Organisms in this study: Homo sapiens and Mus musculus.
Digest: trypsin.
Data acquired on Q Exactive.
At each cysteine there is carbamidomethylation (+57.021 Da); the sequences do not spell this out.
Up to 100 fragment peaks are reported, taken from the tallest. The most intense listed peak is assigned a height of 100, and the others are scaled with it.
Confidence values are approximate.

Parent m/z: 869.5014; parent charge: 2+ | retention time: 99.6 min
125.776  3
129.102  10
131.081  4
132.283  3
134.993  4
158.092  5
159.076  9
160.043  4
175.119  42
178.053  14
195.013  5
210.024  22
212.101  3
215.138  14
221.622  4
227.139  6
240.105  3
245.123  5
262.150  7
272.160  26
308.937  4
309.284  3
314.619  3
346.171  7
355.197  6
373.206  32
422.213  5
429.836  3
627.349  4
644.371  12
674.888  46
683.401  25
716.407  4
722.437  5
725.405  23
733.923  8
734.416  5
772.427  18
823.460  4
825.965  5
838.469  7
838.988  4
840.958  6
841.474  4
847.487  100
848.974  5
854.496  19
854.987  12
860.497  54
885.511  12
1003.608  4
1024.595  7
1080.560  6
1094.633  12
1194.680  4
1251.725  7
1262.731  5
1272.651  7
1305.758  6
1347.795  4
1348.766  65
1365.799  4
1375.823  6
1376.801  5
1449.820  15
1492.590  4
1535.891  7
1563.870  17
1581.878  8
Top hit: SAITPGGLRLGAPALTSR
Estimated probability: 99%
Mass error: -0.8 ppm; Bonds covered: 9 of 17; Precursor neutral mass: 1736.988 Da
Fragment ions:
131.081 a2
158.092 y1-NH3
159.076 b2
175.119 y1
212.101 internal PGG
215.138 internal IT
245.123 y2-NH3
262.150 y2
272.160 b3
346.171 y3-NH3
355.197 b4-H2O
373.206 b4
627.349 y6-NH3
644.371 y6
674.888 y14-NH3++
683.401 y14++
725.405 y15-NH3++
733.923 y15++
772.427 y8
860.497 precursor-H2O++
885.511 y9
1024.595 y10-NH3
1094.633 b12
1194.680 y12-NH3
1251.725 y13-NH3
1262.731 b14
1347.795 y14-H2O
1348.766 y14-NH3
1365.799 y14
1449.820 y15-NH3
1535.891 a17
1563.870 b17